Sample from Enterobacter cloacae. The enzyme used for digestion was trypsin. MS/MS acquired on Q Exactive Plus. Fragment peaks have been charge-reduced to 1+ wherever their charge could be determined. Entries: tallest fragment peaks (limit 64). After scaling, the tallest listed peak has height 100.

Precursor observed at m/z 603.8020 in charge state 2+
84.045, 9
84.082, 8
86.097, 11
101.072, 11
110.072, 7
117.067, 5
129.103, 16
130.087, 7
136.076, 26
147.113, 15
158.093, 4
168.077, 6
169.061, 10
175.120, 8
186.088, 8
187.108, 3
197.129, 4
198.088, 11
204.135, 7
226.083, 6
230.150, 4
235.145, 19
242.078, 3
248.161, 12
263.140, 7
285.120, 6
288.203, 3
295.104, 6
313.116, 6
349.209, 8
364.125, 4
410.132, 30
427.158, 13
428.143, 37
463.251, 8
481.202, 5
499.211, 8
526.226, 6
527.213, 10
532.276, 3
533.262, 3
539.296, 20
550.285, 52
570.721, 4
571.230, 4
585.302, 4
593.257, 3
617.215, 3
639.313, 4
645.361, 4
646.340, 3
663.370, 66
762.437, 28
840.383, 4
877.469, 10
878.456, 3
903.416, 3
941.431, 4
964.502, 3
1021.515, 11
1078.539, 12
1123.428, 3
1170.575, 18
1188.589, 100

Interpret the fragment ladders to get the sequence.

Precursor record: m/z 603.8020 | charge 2+ | neutral mass 1205.589 Da.

From the C-terminus, the y series, with water plus one proton (19.018) as its origin:
y1 147.113: +128.095 = K
y2 248.161: +101.048 = T
y3 349.209: +101.048 = T
y4 463.251: +114.042 = N
y5 550.285: +87.034 = S
y6 663.370: +113.085 = L/I
y7 762.437: +99.067 = V
y8 877.469: +115.032 = D
y9 964.502: +87.033 = S
y10 1021.515: +57.013 = G
y11 1078.539: +57.024 = G
MH+ - last y ion: 128.06 = Q

The match is QGGSDVLSNTTK (calculated mass 1205.589 Da). The steps do not tell L from I, so the letters chosen there are not shown by the ladders.

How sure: 99%
Ions assigned: 147.113 y1, 248.161 y2, 349.209 y3, 463.251 y4, 550.285 y5, 663.370 y6, 762.437 y7, 877.469 y8, 964.502 y9, 1021.515 y10, 1078.539 y11, 186.088 b2, 129.103 y1-H2O, 130.087 y1-NH3, 230.150 y2-H2O, 532.276 y5-H2O, 533.262 y5-NH3, 645.361 y6-H2O, 646.340 y6-NH3, 168.077 b2-H2O, 169.061 b2-NH3, 226.083 b3-NH3, 313.116 b4-NH3, 427.158 b5-H2O, 428.143 b5-NH3, 526.226 b6-H2O, 527.213 b6-NH3, 639.313 b7-H2O, 840.383 b9-H2O, 941.431 b10-H2O, 101.072 a1, 158.093 a2, 84.045 Q-NH3 immonium, 84.082 K-NH3 immonium, 86.097 L/I immonium